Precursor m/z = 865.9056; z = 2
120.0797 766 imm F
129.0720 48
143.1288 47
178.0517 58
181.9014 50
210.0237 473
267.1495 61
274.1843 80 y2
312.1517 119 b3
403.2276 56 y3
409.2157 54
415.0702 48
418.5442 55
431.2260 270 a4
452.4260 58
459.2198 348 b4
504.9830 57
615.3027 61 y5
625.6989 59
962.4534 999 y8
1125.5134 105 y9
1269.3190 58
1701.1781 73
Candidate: [-17.0265]-QSLFFYPSYPDEVR, probability 99%
Modifications: cyclisation to pyroglutamate on the N-terminus
Molecular formula: C83H111N17O24
Theoretical neutral mass: 1729.7988 Da
Precursor error: -1.2 ppm
Intensity explained: 70%
Bond coverage: 7 of 13
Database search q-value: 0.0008
Protein match: Arylsulfatase A (ARSA, P15289)
Residues: 371-384
Precursor neutral mass: 1729.797 Da

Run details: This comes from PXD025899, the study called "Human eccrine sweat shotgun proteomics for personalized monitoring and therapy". The sample was prepared from Homo sapiens. Experimental condition: material: eccrine sweat; clinical group: healthy. Peptides were generated by digestion with trypsin. The instrument in this experiment was Q Exactive Plus. Processing: isotope clusters collapsed and converted to charge 1; other peaks left as measured.